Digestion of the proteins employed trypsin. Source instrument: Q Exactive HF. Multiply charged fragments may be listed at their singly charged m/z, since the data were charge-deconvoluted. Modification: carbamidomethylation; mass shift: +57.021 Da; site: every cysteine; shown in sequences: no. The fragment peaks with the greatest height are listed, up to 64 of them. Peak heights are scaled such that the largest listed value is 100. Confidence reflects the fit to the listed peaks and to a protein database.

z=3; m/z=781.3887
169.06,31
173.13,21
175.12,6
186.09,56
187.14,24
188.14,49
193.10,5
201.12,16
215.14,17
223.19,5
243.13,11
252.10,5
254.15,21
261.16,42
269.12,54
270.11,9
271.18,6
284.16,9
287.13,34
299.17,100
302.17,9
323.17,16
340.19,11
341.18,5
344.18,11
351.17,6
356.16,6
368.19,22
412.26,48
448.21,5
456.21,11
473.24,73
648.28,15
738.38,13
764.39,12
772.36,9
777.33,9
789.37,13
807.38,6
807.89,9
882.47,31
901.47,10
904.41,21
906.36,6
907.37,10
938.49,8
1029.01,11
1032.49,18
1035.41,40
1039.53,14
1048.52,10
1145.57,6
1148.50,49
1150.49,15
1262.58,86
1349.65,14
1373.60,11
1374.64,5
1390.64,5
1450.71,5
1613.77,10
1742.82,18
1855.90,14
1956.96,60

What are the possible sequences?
{"GQTVTIEYTGFLKDTSQPDNK": "99%"}

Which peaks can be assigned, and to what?
261.16 y2+
473.24 y4+
789.37 y7+
904.41 y8+
1032.49 y9+
1145.57 y10+
1349.65 y12+
1450.71 y13+
1613.77 y14+
807.38 y14++
1742.82 y15+
1855.90 y16+
1956.96 y17+
186.09 b2+
287.13 b3+
456.21 y4-NH3+
772.36 y7-NH3+
169.06 b2-NH3+
269.12 b3-H2O+
270.11 b3-NH3+
368.19 b4-H2O+
173.13 int. TV-CO
187.14 int. TI-CO
201.12 int. TV
215.14 int. TI
243.13 int. IE
284.16 int. TVT-H2O
302.17 int. TVT
344.18 int. TIE
807.89 y14++ iso1

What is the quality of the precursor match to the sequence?
The theoretical m/z is 781.3885, which gives an error of +0.2 ppm.

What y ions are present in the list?
y2, y4, y7, y8, y9, y10, y12, y13, y14, y15, y16 and y17.

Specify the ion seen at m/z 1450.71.
m/z 1450.71 is identified as y13+, representing the last 13 residues (TGFLKDTSQPDNK), charge 1+.